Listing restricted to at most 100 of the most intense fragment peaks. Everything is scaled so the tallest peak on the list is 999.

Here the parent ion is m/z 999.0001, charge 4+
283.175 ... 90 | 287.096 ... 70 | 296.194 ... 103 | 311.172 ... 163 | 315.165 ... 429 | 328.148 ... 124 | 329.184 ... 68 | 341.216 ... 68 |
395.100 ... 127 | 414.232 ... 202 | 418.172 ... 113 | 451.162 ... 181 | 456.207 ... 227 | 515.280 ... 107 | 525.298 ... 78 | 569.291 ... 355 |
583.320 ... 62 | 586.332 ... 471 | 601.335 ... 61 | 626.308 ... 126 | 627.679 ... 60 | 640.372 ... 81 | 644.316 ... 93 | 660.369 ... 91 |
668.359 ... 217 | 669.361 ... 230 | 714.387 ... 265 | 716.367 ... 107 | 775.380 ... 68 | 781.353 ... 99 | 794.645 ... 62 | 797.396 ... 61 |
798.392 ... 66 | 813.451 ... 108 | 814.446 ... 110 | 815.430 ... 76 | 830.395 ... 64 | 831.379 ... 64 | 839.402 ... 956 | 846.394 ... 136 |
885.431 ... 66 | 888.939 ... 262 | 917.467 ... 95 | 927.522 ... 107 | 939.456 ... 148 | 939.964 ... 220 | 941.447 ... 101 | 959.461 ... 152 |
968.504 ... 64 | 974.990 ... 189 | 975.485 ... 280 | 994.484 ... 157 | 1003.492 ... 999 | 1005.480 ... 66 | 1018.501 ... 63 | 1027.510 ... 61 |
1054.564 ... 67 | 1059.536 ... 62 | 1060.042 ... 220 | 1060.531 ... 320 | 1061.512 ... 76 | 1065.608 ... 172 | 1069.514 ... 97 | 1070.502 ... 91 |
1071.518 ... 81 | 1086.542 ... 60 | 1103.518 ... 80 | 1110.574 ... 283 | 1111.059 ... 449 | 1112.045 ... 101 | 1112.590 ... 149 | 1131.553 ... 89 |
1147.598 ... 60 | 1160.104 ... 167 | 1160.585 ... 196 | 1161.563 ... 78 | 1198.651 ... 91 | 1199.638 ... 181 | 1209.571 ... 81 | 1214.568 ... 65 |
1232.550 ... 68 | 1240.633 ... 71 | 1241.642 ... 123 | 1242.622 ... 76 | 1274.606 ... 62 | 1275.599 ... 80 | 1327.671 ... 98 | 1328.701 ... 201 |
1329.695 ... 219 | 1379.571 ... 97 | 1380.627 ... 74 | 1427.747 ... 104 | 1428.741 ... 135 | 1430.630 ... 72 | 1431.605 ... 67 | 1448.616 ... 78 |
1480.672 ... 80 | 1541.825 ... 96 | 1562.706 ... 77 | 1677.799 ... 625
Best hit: SVQVTESDLGSESELLVTIGATVPTGFEQTAADEVREK - very strong, 99%
Chemical formula: C170H278N44O66 | Calculated monoisotopic mass: 3991.9750 Da | Precursor error: -0.9 ppm | Explained intensity: 47% | Cleavages seen: 22 of 37 | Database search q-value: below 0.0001 | Protein's organism: Homo sapiens | Precursor neutral mass: 3991.971 Da | Order not shown by the fragments: S1-Q3, S7-D8, G10-S11, S13-E14, P24-F27, E28-Q29, E34-K38
Peak identities:
- 660.369: y5
- 775.380: y6
- 917.467: y8
- 1018.501: y9
- 1275.599: y11
- 1677.799: y15
- 839.402: y15(2+)
- 888.939: y16(2+)
- 939.456: y17(2+)
- 974.990: y18(2+)
- 1003.492: y19(2+)
- 1060.042: y20(2+)
- 1110.574: y21(2+)
- 1160.104: y22(2+)
- 315.165: b3
- 414.232: b4
- 515.280: b5
- 644.316: b6
- 846.394: b8
- 959.461: b9
- 1103.518: b11
- 1232.550: b12
- 1448.616: b14
- 1562.706: y14-18
- 830.395: y15-18(2+)
- 1328.701: y25-18(2+)
- 626.308: b6-18
- 941.447: b9-18
- 1214.568: b12-18
- 1430.630: b14-18
- 1431.605: b14-17
- 994.484: precursor-18(4+)
- 939.964: y17(2+) iso1
- 975.485: y18(2+) iso1

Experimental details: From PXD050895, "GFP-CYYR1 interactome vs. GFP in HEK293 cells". This one is from Homo sapiens. Sample conditions: strain: HEK293; material: cell lysate; extract: GFP-Trap affinity pull-down. Digestion enzyme: trypsin. Fragmentation was carried out by HCD, with Q Exactive HF-X as the instrument.